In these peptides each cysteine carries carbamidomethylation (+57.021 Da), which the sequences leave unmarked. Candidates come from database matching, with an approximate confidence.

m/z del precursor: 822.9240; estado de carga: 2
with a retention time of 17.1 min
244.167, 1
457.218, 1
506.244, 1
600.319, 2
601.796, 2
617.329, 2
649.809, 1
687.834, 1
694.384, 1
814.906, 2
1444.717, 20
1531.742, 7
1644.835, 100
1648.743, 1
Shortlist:
* LSPDSLEFRPCVPK | very likely
Mods: only the fixed ones | Molecular formula: C73H117N19O22S | Backbone bonds with an ion: 4 of 13 | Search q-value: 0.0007 | Protein match: CBM6 domain-containing protein (Amuc_1437, B2UKY6) | Residues: 419-432 | Organism: Akkermansia muciniphila | Precursor neutral mass: 1643.833 Da | Residues the ladder does not order: P3-R9, P10-V12, P13-K14
Peak annotations:
244.167, 1 y2
457.218, 1 ?
506.244, 1 ?
600.319, 2 y5
601.796, 2 ?
617.329, 2 ?
649.809, 1 ?
687.834, 1 ?
694.384, 1 ?
814.906, 2 ?
1444.717, 20 y12
1531.742, 7 y13
1644.835, 100 precursor
1648.743, 1 ?

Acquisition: Taxon: Akkermansia muciniphila ATCC BAA-835. Conditions of this sample: strain: ATCC BAA-835; treatment: monoculture; medium: BHI base medium; material: cell pellet; time: 24 h. The digesting enzyme was trypsin. The instrument in this experiment was timsTOF Pro.